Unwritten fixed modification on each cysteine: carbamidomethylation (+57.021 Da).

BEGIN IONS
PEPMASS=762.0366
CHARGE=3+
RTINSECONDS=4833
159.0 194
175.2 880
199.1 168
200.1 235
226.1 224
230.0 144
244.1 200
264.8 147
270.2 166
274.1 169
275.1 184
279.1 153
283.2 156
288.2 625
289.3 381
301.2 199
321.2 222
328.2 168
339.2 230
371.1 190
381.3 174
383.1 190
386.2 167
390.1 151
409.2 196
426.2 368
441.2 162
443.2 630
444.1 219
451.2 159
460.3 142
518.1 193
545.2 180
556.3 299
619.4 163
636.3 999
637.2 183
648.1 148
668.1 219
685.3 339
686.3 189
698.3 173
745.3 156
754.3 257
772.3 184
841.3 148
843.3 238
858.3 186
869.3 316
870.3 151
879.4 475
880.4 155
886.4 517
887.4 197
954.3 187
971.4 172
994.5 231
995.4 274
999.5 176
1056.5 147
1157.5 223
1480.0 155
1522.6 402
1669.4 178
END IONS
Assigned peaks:
- y1, 175.2
- y3, 451.2
- y3++, 226.1
- y5, 636.3
- y8, 879.4
- y9, 994.5
- y10, 1157.5
- b1, 200.1
- b2, 328.2
- b3, 443.2
- b4, 556.3
- b5, 685.3
- b6, 772.3
- b7, 886.4
- b8, 999.5
- y2-NH3, 321.2
- y5-NH3, 619.4
- b3-NH3, 426.2
- b6-H2O, 754.3
- b7-NH3, 869.3
- b3 13C, 444.1
- y5 13C, 637.2
- b5 13C, 686.3
- b7-NH3 13C, 870.3
- y8 13C, 880.4
- b7 13C, 887.4
Best hit: (+43.01)-RQDIESNLQYDAGDKGIYR [85%]
Chemical formula: C96H150N30O35
Matched intensity: 52%
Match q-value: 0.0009
Source protein: Glutamine--fructose-6-phosphate aminotransferase [isomerizing] (glmS, Q8XEG2)
Organism: Escherichia coli

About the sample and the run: The analysed material came from Escherichia coli. The proteins underwent trypsin digestion. Spectra from Orbitrap Fusion Lumos. Fragment m/z values are accurate only to about 0.5.